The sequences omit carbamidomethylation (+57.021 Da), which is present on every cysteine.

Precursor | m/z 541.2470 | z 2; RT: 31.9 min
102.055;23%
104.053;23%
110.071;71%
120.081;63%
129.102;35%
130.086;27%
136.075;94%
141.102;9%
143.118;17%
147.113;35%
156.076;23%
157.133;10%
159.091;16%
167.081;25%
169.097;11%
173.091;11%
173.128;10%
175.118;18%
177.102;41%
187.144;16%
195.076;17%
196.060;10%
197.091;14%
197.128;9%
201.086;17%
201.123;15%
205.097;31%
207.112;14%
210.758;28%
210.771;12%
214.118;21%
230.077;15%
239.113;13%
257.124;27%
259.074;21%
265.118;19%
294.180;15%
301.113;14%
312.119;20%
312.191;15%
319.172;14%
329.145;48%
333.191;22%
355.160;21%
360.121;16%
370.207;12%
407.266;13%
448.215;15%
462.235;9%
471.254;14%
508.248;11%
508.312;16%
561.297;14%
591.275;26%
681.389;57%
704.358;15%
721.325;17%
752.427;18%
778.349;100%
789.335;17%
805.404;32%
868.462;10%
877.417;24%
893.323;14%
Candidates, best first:
  EM(ox)TLEEWK: confident
Modifications: oxidation on M2
Calculated mass: 1080.4798 Da
Precursor mass error: -0.3 ppm
Cleavages seen: 6 of 7
Protein: Plasminogen activator inhibitor 1 RNA-binding protein-like isoform X1 (LOC116301688, A0A6P8IIE3)
Stretches of unproven order: E1-M2
Assignments:
ion	m/z
a1	102.055
immonium M	104.053
y1-H2O	129.102
y1-NH3	130.086
y1	147.113
immonium W	159.091
b2-H2O	259.074
y2	333.191
b3-H2O	360.121
y3	462.235
y4	591.275
y5	704.358
y6	805.404

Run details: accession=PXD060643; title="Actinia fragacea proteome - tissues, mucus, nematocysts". Sample species: Actinia fragacea. Proteolytic enzyme: trypsin. For these measurements the instrument was Q Exactive HF and fragmentation was done by HCD.